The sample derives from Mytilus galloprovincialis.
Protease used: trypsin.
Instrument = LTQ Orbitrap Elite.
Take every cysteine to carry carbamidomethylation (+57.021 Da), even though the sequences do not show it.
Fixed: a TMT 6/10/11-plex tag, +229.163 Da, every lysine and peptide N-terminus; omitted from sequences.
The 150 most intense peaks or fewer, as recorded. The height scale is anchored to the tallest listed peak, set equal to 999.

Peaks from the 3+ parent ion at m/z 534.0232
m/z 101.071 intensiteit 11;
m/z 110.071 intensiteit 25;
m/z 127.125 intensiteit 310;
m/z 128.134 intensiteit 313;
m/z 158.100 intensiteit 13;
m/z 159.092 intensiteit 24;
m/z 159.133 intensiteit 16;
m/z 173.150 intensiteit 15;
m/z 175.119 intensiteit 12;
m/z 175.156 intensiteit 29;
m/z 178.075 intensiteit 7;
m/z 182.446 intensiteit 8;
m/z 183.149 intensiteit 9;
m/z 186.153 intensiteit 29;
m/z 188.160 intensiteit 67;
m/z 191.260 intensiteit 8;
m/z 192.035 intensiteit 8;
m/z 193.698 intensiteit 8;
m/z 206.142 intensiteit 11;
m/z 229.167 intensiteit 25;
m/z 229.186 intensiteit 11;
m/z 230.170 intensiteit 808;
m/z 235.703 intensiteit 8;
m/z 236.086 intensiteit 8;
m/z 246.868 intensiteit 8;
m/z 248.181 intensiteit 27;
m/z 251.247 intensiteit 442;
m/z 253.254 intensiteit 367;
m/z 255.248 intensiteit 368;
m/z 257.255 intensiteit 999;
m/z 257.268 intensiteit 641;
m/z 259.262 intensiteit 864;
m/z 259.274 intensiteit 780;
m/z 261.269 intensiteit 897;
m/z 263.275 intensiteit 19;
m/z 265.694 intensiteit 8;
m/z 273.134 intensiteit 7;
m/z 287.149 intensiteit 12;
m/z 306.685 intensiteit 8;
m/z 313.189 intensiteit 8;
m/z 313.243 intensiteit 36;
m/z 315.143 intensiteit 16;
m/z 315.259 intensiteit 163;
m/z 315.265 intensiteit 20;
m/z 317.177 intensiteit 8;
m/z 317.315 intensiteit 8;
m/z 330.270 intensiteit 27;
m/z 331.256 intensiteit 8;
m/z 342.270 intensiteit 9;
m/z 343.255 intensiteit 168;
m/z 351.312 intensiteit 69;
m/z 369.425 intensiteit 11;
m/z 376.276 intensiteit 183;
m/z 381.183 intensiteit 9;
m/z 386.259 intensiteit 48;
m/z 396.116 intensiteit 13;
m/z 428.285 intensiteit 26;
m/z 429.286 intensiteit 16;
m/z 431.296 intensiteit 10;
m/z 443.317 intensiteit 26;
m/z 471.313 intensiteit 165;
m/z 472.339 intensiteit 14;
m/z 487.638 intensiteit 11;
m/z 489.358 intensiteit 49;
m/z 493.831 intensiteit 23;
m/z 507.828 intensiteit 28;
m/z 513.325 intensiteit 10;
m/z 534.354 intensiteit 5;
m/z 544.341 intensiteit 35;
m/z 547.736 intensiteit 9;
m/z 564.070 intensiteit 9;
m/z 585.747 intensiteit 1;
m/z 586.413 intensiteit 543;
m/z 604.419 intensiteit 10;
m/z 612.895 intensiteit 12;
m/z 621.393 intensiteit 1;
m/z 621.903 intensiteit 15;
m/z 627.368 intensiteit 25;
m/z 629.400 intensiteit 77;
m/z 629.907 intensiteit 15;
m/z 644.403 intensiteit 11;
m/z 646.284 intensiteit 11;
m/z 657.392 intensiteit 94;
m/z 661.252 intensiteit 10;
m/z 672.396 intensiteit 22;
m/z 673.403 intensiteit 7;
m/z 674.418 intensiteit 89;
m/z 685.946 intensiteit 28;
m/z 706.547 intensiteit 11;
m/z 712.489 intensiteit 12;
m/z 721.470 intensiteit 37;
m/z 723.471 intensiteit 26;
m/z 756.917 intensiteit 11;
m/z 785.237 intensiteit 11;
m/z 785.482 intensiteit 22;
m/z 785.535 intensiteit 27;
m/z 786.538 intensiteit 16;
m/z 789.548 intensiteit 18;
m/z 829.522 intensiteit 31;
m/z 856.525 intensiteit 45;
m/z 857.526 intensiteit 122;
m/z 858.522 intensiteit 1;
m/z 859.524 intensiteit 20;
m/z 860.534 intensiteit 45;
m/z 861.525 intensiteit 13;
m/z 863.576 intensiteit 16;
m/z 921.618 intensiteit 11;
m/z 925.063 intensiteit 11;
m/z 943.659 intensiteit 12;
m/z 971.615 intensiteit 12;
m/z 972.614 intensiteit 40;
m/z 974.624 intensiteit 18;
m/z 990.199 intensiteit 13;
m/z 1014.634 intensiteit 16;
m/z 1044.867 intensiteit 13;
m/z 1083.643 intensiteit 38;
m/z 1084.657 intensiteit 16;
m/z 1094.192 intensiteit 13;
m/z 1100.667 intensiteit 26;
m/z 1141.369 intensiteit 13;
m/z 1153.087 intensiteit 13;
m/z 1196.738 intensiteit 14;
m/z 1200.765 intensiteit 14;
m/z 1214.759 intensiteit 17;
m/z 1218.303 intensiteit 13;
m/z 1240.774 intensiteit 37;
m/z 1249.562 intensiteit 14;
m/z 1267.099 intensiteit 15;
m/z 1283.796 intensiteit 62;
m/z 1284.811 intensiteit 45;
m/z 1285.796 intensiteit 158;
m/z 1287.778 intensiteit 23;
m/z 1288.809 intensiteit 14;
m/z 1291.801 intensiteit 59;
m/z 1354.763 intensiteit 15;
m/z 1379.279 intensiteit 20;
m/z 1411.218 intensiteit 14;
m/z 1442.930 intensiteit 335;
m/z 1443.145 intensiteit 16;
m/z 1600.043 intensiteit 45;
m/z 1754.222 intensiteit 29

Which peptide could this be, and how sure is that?
IQWKPLK
Posterior probability: 0.99
Alternative assignments: none

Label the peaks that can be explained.
101.071 -> imm. Q, 127.125 -> reporter ion, 128.134 -> reporter ion, 159.092 -> imm. W, 230.170 -> tag ion, 315.259 -> a1, 343.255 -> b1, 376.276 -> y1, 443.317 -> a2, 471.313 -> b2, 472.339 -> y4++, 489.358 -> y2, 507.828 -> b4++, 586.413 -> y3, 612.895 -> b6++, 629.400 -> y6++, 629.907 -> y6++ isotope, 657.392 -> b3, 943.659 -> y4, 1240.774 -> y6-NH3

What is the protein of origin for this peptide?
Vitellogenin domain-containing protein (MGAL_10B068583, A0A8B6DJL7), residues 1840 to 1846.

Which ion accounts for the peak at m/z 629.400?
What appears at m/z 629.400 is y6++, namely the last 6 residues (QWKPLK), charge 2+.

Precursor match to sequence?
Computed m/z 534.0233, giving -0.2 ppm error.

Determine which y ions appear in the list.
y1, y2, y3, y4 and y6.